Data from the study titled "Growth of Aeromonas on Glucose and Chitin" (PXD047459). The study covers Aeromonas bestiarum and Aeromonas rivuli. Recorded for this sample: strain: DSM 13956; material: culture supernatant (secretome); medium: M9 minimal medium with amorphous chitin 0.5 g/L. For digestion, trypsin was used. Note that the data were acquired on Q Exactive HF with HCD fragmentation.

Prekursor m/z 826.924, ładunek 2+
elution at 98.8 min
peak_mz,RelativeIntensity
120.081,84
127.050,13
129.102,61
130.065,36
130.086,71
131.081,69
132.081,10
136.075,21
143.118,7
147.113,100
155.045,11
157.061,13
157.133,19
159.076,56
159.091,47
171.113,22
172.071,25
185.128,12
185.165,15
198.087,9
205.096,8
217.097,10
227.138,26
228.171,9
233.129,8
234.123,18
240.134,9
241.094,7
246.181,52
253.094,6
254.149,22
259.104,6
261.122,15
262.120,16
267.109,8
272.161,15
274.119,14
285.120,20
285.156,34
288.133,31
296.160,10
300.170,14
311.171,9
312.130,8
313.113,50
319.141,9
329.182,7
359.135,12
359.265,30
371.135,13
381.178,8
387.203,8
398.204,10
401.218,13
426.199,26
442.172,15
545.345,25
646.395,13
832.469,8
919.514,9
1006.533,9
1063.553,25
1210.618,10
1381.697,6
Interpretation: SAIGNFGSSWTWLVK, 99%
Modifications: none
Backbone bonds with an ion: 13 of 14
Explained peaks: y1 = 147.11, Imm-F = 120.08, y1-NH3 = 130.09, a2 = 131.08, y1-H2O = 129.10, b2 = 159.08, y2 = 246.18, Imm-W = 159.09, IGN internal = 285.16, WT internal = 288.13, y3 = 359.27, b5-NH3 = 426.20, GN internal = 172.07, y9 = 1063.55, y4 = 545.35, b3-H2O = 254.15, IG internal = 171.11, AI-CO internal = 157.13, NF-CO internal = 234.12, NF internal = 262.12, b3 = 272.16, WL internal = 300.17, SW internal = 274.12, y5 = 646.40, TWL internal = 401.22, AI internal = 185.13, y10 = 1210.62, y8 = 1006.53, y2-H2O = 228.17, GNF internal = 319.14, b4-H2O = 311.17, y7 = 919.51, y6 = 832.47, FG internal = 205.10, IG-CO internal = 143.12, b4 = 329.18, y12 = 1381.70